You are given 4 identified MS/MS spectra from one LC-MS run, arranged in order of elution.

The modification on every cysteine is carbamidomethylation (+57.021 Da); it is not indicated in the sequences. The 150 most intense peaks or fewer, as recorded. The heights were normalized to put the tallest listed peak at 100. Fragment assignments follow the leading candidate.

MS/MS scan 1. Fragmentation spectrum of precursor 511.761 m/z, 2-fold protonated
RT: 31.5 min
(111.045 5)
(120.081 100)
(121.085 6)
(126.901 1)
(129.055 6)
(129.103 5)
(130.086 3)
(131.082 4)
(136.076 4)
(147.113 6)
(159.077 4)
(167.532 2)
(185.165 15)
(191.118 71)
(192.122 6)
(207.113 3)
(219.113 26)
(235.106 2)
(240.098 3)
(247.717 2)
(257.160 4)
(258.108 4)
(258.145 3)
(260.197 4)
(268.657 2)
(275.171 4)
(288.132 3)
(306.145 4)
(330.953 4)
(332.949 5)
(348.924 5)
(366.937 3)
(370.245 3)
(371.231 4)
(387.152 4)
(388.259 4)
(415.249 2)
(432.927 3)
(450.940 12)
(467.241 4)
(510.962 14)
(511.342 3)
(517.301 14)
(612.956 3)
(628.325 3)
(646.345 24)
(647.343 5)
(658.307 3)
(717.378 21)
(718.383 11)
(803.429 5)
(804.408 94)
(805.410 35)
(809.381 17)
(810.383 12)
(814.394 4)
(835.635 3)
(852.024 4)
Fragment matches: 120.081 imm. F; 804.408 y7; 191.118 a2; 805.410 y7 13C; 219.113 b2; 646.345 y5; 717.378 y6; 517.301 y4; 718.383 y6 13C; 147.113 y1; 192.122 a2 13C; 121.085 imm. F 13C; 129.103 y1-18; 647.343 y5 13C; 388.259 y3; 306.145 b3; 260.197 y2; 467.241 y8-18^2; 387.152 Q[Deamidated]EQ internal; 131.082 SA-28 internal; 371.231 y3-17; 258.108 EQ internal; 159.077 SA internal; 207.113 FS-28 internal; 628.325 y5-18; 130.086 y1-17; 370.245 y3-18; 288.132 b3-18; 240.098 EQ-18 internal; 235.106 FS internal
Best match: AFSAQ[Deamidated]EQLK
Estimated confidence: 0.99
Other possibilities: none
Formula: C45H71N11O16 | Calculated mass: 1021.5080 Da | Protein: Zinc finger protein 19 (ZNF19, P17023) | Precursor neutral mass: 1021.507 Da

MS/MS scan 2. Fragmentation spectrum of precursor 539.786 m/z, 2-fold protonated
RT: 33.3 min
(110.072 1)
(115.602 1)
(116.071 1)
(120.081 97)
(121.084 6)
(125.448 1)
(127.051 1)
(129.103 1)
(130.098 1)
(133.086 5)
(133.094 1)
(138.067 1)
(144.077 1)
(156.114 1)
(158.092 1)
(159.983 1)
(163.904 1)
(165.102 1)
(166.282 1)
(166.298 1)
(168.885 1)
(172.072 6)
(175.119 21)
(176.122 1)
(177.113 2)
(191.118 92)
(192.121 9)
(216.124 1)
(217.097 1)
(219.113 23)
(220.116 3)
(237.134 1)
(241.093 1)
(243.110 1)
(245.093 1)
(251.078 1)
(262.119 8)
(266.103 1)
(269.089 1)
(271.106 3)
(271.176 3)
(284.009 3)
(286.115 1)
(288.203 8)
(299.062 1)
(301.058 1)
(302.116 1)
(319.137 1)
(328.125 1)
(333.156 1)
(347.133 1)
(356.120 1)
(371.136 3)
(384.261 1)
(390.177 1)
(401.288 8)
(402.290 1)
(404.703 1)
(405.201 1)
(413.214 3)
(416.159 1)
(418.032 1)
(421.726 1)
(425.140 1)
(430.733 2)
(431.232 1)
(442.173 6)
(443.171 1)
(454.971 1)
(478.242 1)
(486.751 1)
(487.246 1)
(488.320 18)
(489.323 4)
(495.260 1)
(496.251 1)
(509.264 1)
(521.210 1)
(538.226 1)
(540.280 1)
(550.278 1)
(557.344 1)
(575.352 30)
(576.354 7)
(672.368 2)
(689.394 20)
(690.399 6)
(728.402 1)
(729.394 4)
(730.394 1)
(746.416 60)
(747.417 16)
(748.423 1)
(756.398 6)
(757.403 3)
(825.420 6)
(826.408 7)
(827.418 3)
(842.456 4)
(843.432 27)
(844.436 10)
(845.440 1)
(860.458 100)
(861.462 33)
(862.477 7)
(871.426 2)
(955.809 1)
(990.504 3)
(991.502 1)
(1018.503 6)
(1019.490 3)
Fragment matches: 860.458 y8; 120.081 imm. F; 191.118 a2; 746.416 y7; 861.462 y8 13C; 575.352 y5; 843.432 y8-17; 219.113 b2; 175.119 y1; 689.394 y6; 488.320 y4; 747.417 y7 13C; 844.436 y8-17 13C; 192.121 a2 13C; 288.203 y2; 262.119 FN internal; 401.288 y3; 576.354 y5 13C; 121.084 imm. F 13C; 172.072 NG internal; 690.399 y6 13C; 729.394 y7-17; 842.456 y8-18; 489.323 y4 13C; 990.504 y9-17; 271.176 y2-17; 220.116 b2 13C; 672.368 y6-17; 430.733 y8^2; 845.440 y8-17 13C2; 728.402 y7-18; 991.502 y9-17 13C; 333.156 b3; 158.092 y1-17; 730.394 y7-17 13C; 421.726 y8-18^2; 144.077 NG-28 internal; 495.260 y9-18^2; 431.232 y8^2 13C; 748.423 y7 13C2; 557.344 y5-18; 384.261 y3-17; 286.115 NGN internal; 319.137 FNG internal; 390.177 b4; 402.290 y3 13C; 176.122 y1 13C
Best match: AFNGNSSLIR
Estimated confidence: 0.99
Other possibilities: none
Formula: C46H75N15O15 | Calculated mass: 1077.5567 Da | Protein: Zinc finger protein 19 (ZNF19, P17023) | Precursor neutral mass: 1077.557 Da

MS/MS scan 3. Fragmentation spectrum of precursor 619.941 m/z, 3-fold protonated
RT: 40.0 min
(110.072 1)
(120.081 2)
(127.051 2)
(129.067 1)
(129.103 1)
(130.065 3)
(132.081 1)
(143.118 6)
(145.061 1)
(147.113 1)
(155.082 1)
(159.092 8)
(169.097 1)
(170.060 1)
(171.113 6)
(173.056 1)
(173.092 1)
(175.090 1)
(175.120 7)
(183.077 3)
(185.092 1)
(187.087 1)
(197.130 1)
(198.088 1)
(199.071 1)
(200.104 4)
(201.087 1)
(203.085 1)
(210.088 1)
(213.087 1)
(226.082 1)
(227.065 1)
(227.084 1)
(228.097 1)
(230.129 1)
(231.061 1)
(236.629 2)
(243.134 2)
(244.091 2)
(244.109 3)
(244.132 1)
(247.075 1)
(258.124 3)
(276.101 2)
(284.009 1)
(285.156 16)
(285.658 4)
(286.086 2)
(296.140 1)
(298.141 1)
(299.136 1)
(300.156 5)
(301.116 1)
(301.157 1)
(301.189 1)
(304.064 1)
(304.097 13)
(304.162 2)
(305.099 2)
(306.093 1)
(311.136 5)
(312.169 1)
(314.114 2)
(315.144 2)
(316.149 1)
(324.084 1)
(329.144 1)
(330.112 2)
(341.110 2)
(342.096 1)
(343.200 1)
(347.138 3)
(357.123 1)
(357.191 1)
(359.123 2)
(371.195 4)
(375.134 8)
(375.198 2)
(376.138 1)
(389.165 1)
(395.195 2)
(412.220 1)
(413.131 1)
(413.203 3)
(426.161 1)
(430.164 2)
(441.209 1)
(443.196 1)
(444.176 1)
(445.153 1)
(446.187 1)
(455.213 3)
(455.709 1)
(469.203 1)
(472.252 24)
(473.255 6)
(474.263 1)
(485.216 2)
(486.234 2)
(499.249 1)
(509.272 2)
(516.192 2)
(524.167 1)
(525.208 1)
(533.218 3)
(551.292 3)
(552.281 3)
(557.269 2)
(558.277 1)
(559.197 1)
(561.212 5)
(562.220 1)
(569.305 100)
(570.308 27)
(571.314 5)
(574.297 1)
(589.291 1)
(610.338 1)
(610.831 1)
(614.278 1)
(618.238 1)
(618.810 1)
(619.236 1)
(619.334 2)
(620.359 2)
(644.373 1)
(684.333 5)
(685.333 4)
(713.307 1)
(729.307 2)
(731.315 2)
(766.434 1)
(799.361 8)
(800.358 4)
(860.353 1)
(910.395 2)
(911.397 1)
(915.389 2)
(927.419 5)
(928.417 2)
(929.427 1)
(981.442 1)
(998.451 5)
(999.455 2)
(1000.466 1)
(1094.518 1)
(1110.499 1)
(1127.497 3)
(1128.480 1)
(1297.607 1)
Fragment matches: 569.305 y5; 570.308 y5 13C; 472.252 y4; 285.156 y5^2; 304.097 b3; 799.361 y7; 375.134 b4; 159.092 imm. W; 175.120 y1; 171.113 GL internal; 143.118 GL-28 internal; 473.255 y4 13C; 998.451 y9; 927.419 y8; 300.156 GLE internal; 684.333 y6; 571.314 y5 13C2; 311.136 EAQ-18 internal; 561.212 b5; 200.104 AQ internal; 285.658 y5^2 13C; 800.358 y7 13C; 685.333 y6 13C; 371.195 GLEA internal; 552.281 y5-17; 533.218 a5; 183.077 EA-18 internal; 347.138 a4; 244.109 WG internal; 1127.497 y10; 551.292 y5-18; 258.124 AW internal; 359.123 QDD internal; 999.455 y9 13C; 910.395 y8-17; 286.086 b3-18; 731.315 b7; 928.417 y8 13C; 236.629 y4^2; 486.234 WGLE internal; 375.198 y3; 305.099 b3 13C; 304.162 y2; 276.101 a3; 315.144 AWG internal; 395.195 PPAE internal; 243.134 LE internal; 185.092 DP-28 internal; 357.191 y3-18; 201.087 EA internal; 203.085 MA internal; 173.056 b2; 1297.607 y12; 713.307 b7-18; 911.397 y8-17 13C; 175.090 MA-28 internal; 376.138 b4 13C; 357.123 b4-18; 169.097 PA internal; 446.187 MAWG internal; 929.427 y8 13C2; 230.129 AW-28 internal; 329.144 EAQ internal; 316.149 AWG internal 13C; 562.220 b5 13C; 173.092 EA-28 internal; 389.165 MAW internal; 301.157 GLE internal 13C; 1000.466 y9 13C2; 618.238 b6; 231.061 DD internal; 247.075 DM internal; 213.087 DP internal; 444.176 EAQD internal; 474.263 y4 13C2; 298.141 PAE internal; 145.061 a2
Best match: GDMAWGLEAQDDPPAER
Estimated confidence: 0.99
Other possibilities: none
Formula: C78H116N22O29S | Calculated mass: 1856.7999 Da | Protein: Zinc finger protein 19 (ZNF19, P17023) | Precursor neutral mass: 1856.801 Da

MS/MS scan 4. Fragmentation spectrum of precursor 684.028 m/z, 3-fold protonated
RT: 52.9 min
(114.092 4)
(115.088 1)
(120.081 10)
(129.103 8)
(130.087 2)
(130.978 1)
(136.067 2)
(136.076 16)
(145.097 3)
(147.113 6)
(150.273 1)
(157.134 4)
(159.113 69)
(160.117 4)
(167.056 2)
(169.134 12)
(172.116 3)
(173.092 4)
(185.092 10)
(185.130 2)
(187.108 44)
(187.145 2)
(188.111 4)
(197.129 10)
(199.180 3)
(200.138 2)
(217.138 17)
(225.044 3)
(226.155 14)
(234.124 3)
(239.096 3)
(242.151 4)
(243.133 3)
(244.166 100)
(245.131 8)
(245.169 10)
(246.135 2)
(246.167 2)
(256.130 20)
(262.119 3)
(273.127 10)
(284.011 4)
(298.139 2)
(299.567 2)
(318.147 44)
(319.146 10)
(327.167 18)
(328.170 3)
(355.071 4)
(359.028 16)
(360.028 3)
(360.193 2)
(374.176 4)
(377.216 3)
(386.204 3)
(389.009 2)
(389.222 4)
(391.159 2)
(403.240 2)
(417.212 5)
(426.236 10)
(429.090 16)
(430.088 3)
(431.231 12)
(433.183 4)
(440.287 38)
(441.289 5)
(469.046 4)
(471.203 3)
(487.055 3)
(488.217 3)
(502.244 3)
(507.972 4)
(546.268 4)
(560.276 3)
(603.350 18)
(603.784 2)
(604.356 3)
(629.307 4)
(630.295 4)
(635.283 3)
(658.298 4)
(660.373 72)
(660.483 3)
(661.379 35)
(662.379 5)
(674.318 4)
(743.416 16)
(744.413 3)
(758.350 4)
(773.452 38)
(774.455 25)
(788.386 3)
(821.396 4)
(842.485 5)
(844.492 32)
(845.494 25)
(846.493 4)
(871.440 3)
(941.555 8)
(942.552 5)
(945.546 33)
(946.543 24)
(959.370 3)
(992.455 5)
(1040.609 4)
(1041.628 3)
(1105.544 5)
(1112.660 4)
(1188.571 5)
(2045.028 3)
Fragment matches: 244.166 y2; 660.373 y6; 159.113 a2; 187.108 b2; 318.147 b3; 440.287 y4; 773.452 y7; 661.379 y6 13C; 945.546 y9; 844.492 y8; 845.494 y8 13C; 774.455 y7 13C; 946.543 y9 13C; 603.350 y5; 217.138 ML-28 internal; 136.076 imm. Y; 226.155 y2-18; 431.231 b4; 169.134 PV-28 internal; 120.081 imm. F; 245.169 y2 13C; 197.129 PV internal; 129.103 y1-18; 245.131 ML internal; 147.113 y1; 441.289 y4 13C; 992.455 b9; 662.379 y6 13C2; 1188.571 b11-18; 1105.544 b10; 417.212 GYPV internal; 160.117 a2 13C; 433.183 NFGN internal; 846.493 y8 13C2; 1040.609 y10-18; 157.134 AL-28 internal; 242.151 ALG internal; 188.111 b2 13C; 374.176 MLE internal; 821.396 b7; 674.318 b6; 173.092 TA internal; 604.356 y5 13C; 243.133 LE internal; 560.276 b5; 262.119 NF internal; 386.204 GNLT internal; 145.097 TA-28 internal; 488.217 MLEN internal; 234.124 NF-28 internal; 185.130 AL internal; 403.240 a4; 391.159 ENF internal; 246.135 ML internal 13C; 360.193 YPV internal; 130.087 y1-17
Best match: SVMLENFGNLTALGYPVPK
Estimated confidence: 0.99
Other possibilities: none
Formula: C94H148N22O27S | Calculated mass: 2049.0605 Da | Protein: Zinc finger protein 19 (ZNF19, P17023) | Precursor neutral mass: 2049.062 Da

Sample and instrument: The sample material stems from Homo sapiens. Cleaved with trypsin. The experiment used HCD for fragmentation.